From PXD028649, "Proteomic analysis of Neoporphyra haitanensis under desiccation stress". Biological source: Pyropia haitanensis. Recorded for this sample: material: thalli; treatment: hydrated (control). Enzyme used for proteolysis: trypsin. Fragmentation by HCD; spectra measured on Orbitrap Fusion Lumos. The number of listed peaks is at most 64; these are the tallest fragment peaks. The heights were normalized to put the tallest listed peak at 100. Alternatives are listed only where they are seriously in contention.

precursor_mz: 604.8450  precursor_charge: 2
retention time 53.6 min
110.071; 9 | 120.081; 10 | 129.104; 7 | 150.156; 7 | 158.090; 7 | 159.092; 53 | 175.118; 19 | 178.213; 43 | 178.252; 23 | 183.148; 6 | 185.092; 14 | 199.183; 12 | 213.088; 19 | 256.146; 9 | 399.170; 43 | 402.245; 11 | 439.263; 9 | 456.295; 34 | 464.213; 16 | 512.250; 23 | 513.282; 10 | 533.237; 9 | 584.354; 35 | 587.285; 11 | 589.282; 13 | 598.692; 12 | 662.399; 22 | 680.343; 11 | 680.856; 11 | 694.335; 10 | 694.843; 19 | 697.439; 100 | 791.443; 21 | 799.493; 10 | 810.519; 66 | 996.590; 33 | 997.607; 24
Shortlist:
#1 DPWLLQPLAR 0.99
Mods: none; Monoisotopic mass: 1207.6713 Da; Error: +3.4 ppm; Share of listed intensity explained: 57%; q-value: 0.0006; Observed mass: 1207.675 Da; Order taken from the database: D1-P2, P7-A9
Fragment annotation: y1-NH3 (158.090), W immonium (159.092), y1 (175.118), a2 (185.092), b2 (213.088), b3 (399.170), y4-NH3 (439.263), y4 (456.295), b4 (512.250), y5 (584.354), y6 (697.439), y7 (810.519), y8 (996.590)